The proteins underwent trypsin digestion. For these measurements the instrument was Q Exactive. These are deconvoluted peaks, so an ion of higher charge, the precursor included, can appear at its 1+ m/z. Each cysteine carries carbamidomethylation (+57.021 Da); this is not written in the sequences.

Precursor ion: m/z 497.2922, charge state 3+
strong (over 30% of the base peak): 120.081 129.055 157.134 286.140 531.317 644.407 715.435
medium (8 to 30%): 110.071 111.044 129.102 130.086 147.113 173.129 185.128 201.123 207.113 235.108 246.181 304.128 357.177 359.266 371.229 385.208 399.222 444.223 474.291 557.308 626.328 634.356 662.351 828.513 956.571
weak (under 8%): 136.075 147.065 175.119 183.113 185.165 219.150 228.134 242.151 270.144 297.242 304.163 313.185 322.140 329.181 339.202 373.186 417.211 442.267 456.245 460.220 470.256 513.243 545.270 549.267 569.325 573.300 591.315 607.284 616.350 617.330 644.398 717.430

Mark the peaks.
y1 +K 147.113 | y2 +V 246.181 | y3 +L 359.266 | y4 +D 474.291 | y5 +G 531.317 | y6 +I 644.398 | y7 +A 715.435 | y8 +I 828.513 | y10 +GA 956.571 | b2 +LS 201.123 | b6 591.315 | b7 +A 662.351 | y1-H2O 129.102 | y1-NH3 130.086 | b2-H2O 183.113 | b3-H2O 270.144 | b4-H2O 417.211 | b6-H2O 573.300 | a2 173.129 | a7 634.356 | internal AI-CO 157.134 | internal AI 185.128 | internal SF-CO 207.113 | internal VGA 228.134 | internal SF 235.108 | internal GAI 242.151 | internal IGD 286.140 | internal SSF-H2O 304.128 | internal FVG 304.163 | internal GAIA 313.185 | internal SSF 322.140 | internal AIGD 357.177 | internal GDLV 385.208 | internal IGDL 399.222 | imm. F 120.081

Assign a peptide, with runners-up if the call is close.
LSSFVGAIAIGDLVK
Confidence: confident

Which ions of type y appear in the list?
y1, y2, y3, y4, y5, y6, y7, y8 and y10.